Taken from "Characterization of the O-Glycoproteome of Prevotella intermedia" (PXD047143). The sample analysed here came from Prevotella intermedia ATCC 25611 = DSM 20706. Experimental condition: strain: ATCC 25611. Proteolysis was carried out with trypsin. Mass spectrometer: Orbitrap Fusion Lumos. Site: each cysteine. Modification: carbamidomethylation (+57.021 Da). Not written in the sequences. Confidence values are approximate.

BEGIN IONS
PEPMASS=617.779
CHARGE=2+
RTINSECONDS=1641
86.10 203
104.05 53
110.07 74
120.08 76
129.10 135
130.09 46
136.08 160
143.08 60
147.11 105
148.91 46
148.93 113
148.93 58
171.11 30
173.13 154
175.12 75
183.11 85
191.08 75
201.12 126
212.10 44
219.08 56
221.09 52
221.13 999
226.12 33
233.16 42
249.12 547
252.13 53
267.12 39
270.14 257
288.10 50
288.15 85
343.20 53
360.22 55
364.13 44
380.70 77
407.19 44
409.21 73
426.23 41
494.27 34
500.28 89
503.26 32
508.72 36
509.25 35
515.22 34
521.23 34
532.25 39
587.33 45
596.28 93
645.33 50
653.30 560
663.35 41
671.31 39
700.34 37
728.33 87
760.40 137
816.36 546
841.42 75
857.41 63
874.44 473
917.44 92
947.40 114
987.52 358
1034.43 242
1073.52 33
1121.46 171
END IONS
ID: LSSMYGSNGYR
Estimated confidence: 99%
Molecular formula: C52H79N15O18S; Share of listed intensity explained: 38%; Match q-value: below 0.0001; Precursor neutral mass: 1233.543 Da; Stretches of unproven order: N8-Y10
Interpreted peaks:
653.30 → y6
816.36 → y7
270.14 → b3-H2O
1034.43 → y9
86.10 → immonium L/I
1121.46 → y10
136.08 → immonium Y
173.13 → a2
201.12 → b2
947.40 → y8
596.28 → y5
288.15 → b3
183.11 → b2-H2O
175.12 → y1
104.05 → immonium M
508.72 → y9-H2O++
509.25 → y4